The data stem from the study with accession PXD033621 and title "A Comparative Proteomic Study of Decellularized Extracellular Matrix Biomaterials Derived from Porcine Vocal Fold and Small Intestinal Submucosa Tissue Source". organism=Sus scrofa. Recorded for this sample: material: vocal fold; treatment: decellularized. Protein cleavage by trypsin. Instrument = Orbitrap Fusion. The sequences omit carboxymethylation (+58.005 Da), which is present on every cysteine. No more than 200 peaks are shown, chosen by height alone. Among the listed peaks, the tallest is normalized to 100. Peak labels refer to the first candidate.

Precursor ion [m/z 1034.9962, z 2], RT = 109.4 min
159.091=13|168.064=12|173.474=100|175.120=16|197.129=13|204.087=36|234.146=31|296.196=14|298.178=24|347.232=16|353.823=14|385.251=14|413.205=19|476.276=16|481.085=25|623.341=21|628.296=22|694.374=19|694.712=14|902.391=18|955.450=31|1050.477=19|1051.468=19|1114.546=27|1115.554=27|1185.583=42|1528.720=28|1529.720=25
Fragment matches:
234.146,y2 +SK
347.232,y3 +I
476.276,y4 +E
623.341,y5 +F
694.374,y6 +A
1114.546,y9 +YQE
1185.583,y10 +A
1528.720,y13 +SQQ
298.178,b3 +[Formyl]-GIV
413.205,b4 +D
628.296,b6 +QS
955.450,b9 +QQA
1115.554,y9 isotope
1529.720,y13 isotope
Best hit: [Formyl]-GIVDQSQQAYQEAFEISK [85%]
Chemical formula: C90H137N23O33 | Calculated monoisotopic mass: 2067.9749 Da | Precursor error: +1.4 ppm | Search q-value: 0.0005 | Order not shown by the fragments: G1-V3, Y10-E12, S17-K18